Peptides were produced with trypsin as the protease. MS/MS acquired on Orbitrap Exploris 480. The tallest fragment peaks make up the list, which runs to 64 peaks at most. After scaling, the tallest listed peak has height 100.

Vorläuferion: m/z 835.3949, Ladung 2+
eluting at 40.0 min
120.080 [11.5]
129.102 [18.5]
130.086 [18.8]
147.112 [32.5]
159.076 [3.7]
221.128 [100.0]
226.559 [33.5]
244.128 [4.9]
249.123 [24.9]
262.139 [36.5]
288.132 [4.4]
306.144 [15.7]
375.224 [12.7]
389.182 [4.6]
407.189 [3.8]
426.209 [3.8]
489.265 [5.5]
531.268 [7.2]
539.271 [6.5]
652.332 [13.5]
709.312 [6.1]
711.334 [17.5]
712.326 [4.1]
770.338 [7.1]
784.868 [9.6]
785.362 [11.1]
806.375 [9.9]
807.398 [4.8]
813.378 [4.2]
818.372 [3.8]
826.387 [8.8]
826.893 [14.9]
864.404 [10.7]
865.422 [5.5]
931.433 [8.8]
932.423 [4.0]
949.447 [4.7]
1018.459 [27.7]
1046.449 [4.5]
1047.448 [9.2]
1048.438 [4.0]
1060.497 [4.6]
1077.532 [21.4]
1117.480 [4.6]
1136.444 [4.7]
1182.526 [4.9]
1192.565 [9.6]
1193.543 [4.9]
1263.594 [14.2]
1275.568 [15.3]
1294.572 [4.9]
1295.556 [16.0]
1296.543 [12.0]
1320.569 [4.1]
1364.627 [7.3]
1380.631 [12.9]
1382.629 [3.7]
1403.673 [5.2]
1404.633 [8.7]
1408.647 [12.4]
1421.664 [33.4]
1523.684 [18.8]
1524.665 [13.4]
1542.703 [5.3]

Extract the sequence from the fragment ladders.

Precursor m/z 835.3949, charge 2+, neutral mass 1668.775 Da.

y series read C-terminus first; origin at water plus a proton (19.018):
y1 147.112: +128.094 = K
y2 262.139: +115.027 = D
y3 375.224: +113.085 = L/I
y4 489.265: +114.041 = N
y5 652.332: +163.067 = Y
y7 864.404: +212.072 = a gap consistent with D + P
y9 1077.532: +213.128 = a gap consistent with G + R, or N + V
y10 1192.565: +115.033 = D
y11 1263.594: +71.029 = A
y12 1364.627: +101.033 = T
y13 1421.664: +57.037 = G
Difference between MH+ and the last y ion: 248.12 = a gap consistent with F + T

The b-ion series, read from the N-terminus, with a start of 1.007 (one proton):
b2 249.123: +248.116 = a gap consistent with F + T
b3 306.144: +57.021 = G
b4 407.189: +101.045 = T
b(n) 806.375: +399.186 = a gap, not read here
b(n) 1018.459: +212.084 = a gap consistent with D + P
b(n) 1295.556: +277.097 = a gap consistent with N + Y
b(n) 1408.647: +113.091 = L/I
b(n) 1523.684: +115.037 = D
From the final b ion to the full peptide (MH+, water subtracted): 128.09 = K

These singly charged ions give only part of the sequence: [248.116 Da]GTAD[213.128 Da][212.084 Da]YNLDK. Each L may be isoleucine.

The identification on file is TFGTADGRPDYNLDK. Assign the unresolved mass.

The gap of 248.116 is TF, calculated 248.116.
The gap of 213.128 is GR, calculated 213.123.
The gap of 212.084 is PD, calculated 212.080.
Its calculated mass is 1668.774 Da, and the precursor gives 1668.775.

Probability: 99%
Annotation:
- a2, 221.128
- y2, 262.139
- y13, 1421.664
- y1, 147.112
- b10, 1018.459
- b2, 249.123
- y9, 1077.532
- b14, 1523.684
- y1-NH3, 130.086
- y1-H2O, 129.102
- y13 2+, 711.334
- b12, 1295.556
- b3, 306.144
- precursor-H2O 2+ 13C, 826.893
- y11, 1263.594
- y5, 652.332
- y3, 375.224
- b13, 1408.647
- Imm-F, 120.080
- y7, 864.404
- b8, 806.375
- y14 2+, 784.868
- y10, 1192.565
- precursor-H2O 2+, 826.387
- y13-NH3, 1404.633
- y12, 1364.627
- y9 2+, 539.271
- y4, 489.265
- y13-H2O, 1403.673
- y2-H2O, 244.128
- b4-H2O, 389.182
- y9-NH3, 1060.497
- b3-H2O, 288.132
- b4, 407.189
- int. DGRP, 426.209
- int. GT, 159.076